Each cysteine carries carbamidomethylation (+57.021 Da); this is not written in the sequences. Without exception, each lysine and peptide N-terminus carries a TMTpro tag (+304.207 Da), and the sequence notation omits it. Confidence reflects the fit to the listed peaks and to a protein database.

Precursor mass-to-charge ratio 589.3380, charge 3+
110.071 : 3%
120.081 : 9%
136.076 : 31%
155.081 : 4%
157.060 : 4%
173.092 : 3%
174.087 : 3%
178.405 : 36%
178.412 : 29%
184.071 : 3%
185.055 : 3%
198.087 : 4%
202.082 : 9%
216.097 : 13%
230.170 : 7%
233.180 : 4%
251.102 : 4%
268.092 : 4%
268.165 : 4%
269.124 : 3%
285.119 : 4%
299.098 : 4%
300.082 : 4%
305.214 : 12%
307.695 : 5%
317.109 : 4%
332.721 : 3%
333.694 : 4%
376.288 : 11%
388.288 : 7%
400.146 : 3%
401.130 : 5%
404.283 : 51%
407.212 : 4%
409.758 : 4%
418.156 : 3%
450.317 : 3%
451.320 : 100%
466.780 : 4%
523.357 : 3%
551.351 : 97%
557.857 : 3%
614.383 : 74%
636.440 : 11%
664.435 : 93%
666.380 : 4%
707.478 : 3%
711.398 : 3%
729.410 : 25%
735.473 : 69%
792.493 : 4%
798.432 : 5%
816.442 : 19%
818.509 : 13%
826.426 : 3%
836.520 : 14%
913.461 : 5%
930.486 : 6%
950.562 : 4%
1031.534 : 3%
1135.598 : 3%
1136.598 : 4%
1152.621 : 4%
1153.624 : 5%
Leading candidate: VFLATNSDYK
Posterior probability: 99%
Other possibilities: none close
Modifications: only the fixed ones
Intensity explained: 81%
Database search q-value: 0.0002
Source protein: Cytosolic purine 5'-nucleotidase (NT5C2, P49902)
Position in protein: 245-254
Taxon: Homo sapiens
Residues the ladder does not order: none
Marked peaks: 451.320 [y1 +K]; 614.383 [y2 +Y]; 307.695 [y2²⁺]; 729.410 [y3 +D]; 816.442 [y4 +S]; 930.486 [y5 +N]; 1031.534 [y6 +T]; 404.283 [b1 +V]; 551.351 [b2 +F]; 664.435 [b3 +L]; 735.473 [b4 +A]; 836.520 [b5 +T]; 950.562 [b6 +N]; 1152.621 [b8 +SD]; 711.398 [y3-H2O]; 798.432 [y4-H2O]; 913.461 [y5-NH3]; 818.509 [b5-H2O]; 1135.598 [b8-NH3]; 376.288 [a1]; 523.357 [a2]; 636.440 [a3]; 707.478 [a4]; 155.081 [internal AT-H2O]; 173.092 [internal AT]; 174.087 [internal NS-CO]; 184.071 [internal NS-H2O]; 198.087 [internal TN-H2O]; 202.082 [internal NS]; 216.097 [internal TN]; 299.098 [internal NSD-H2O]; 317.109 [internal NSD]; 418.156 [internal TNSD]; 120.081 [F immonium]; 136.076 [Y immonium]; 305.214 [intact tag]; 1136.598 [b8-NH3+i]

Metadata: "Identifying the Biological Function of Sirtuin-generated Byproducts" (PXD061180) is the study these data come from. Species sampled: Homo sapiens. Conditions of this sample: strain: HCT116; material: cell lysate; extract: soluble fraction after 48-58 °C heat gradient; multiplexed treatments: water control, O-acetyl-ADP-ribose, ADP-ribose, nicotinamide, NAD, AMP (1 mM each). The digest was prepared with trypsin. The instrument in this experiment was Orbitrap Fusion Lumos; ions were fragmented by HCD.